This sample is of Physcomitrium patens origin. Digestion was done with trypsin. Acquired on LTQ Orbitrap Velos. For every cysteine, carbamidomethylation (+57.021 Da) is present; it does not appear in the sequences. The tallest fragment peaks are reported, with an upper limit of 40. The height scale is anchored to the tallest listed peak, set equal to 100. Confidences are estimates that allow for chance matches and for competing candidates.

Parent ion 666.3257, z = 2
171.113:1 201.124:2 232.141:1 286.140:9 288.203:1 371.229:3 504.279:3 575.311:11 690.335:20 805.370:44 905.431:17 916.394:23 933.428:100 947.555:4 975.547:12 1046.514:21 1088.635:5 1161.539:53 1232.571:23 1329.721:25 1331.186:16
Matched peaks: 171.113 b2, 286.140 b3, 288.203 y2, 504.279 y4, 575.311 y5, 690.335 y6, 805.370 y7, 916.394 y8-NH3, 933.428 y8, 1046.514 y9, 1161.539 y10, 1232.571 y11
Assignment: VADIQDDASELR, 0.99
PTMs: none
Theoretical neutral mass: 1330.6365 Da
Mass error: +0.3 ppm
Bond coverage: 9 of 11
Measured neutral mass: 1330.637 Da
Order not shown by the fragments: S9-E10, L11-R12